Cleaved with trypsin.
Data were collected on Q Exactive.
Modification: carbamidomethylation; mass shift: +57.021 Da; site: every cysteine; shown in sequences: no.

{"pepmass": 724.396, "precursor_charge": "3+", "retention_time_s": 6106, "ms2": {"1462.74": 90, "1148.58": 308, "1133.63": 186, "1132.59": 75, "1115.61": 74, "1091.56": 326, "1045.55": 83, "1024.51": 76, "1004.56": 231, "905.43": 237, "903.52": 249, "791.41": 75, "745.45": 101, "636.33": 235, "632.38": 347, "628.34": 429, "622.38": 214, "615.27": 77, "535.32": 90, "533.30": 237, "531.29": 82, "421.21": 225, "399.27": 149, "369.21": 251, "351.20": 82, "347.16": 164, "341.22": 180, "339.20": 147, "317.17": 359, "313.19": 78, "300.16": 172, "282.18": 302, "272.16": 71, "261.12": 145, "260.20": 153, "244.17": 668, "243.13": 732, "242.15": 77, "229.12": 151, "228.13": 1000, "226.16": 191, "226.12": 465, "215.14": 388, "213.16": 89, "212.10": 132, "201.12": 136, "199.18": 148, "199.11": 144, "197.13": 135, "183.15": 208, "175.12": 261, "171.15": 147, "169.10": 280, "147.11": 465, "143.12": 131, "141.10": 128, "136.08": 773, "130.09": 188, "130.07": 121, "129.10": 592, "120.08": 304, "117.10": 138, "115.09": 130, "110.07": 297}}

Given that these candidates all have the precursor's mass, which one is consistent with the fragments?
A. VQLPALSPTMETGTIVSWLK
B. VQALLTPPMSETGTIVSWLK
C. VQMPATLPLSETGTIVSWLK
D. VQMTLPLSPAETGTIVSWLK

A, peptide VQLPALSPTMETGTIVSWLK. b and y ions that find a matching peak: 12 for A, 9 for B, 9 for C and 9 for D.

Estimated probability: 0.99
Ion assignments: 129.10 -> y1-H2O, 130.09 -> y1-NH3, 147.11 -> y1, 228.13 -> b2, 260.20 -> y2, 272.16 -> int(ALS), 282.18 -> int(LPA), 339.20 -> int(QLP), 341.22 -> b3, 369.21 -> int(PALS), 533.30 -> y4, 622.38 -> b6, 632.38 -> y5, 745.45 -> y6, 903.52 -> y8, 1004.56 -> y9, 1115.61 -> y10-H2O, 1133.63 -> y10, 1462.74 -> y13